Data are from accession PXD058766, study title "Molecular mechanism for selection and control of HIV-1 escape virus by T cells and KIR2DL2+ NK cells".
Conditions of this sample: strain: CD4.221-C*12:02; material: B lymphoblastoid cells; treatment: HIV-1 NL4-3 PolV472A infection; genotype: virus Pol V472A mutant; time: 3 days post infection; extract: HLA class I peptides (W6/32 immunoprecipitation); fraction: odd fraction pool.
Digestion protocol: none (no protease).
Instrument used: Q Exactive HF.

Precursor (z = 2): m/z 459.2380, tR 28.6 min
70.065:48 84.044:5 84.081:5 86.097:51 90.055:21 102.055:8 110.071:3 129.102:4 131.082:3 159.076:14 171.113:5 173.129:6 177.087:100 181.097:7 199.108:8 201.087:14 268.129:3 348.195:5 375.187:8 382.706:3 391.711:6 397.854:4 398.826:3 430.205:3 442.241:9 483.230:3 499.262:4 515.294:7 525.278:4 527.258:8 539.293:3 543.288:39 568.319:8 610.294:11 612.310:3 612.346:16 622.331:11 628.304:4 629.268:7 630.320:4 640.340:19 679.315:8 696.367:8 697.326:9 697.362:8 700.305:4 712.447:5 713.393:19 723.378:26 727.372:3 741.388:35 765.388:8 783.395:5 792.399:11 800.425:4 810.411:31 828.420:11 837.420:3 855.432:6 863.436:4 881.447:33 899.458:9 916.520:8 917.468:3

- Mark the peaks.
  90.06 y1; 177.09 y2; 375.19 y4; 171.11 b2; 442.24 b4; 543.29 b5; 640.34 b6; 741.39 b7; 828.42 b8; 159.08 y2-H2O; 525.28 b5-H2O; 622.33 b6-H2O; 723.38 b7-H2O; 810.41 b8-H2O; 515.29 a5; 612.35 a6; 713.39 a7; 800.43 a8; 917.47 precursor; 181.10 internal TP-H2O; 199.11 internal TP; 430.21 internal GRDT; 70.07 immonium P; 86.10 immonium L/I

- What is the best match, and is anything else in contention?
  1. IGRDTPTSA	confident

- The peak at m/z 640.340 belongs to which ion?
  What appears at m/z 640.340 is b6, namely the first 6 residues (IGRDTP), charge 1+.

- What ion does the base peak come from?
  The peak at m/z 177.087 is assigned to y2, which represents the last 2 residues (SA), charge 1+.

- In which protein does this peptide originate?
  PEST proteolytic signal-containing nuclear protein (PCNP, Q8WW12, Homo sapiens), residues 135 to 143.

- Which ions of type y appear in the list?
  y1, y2 and y4.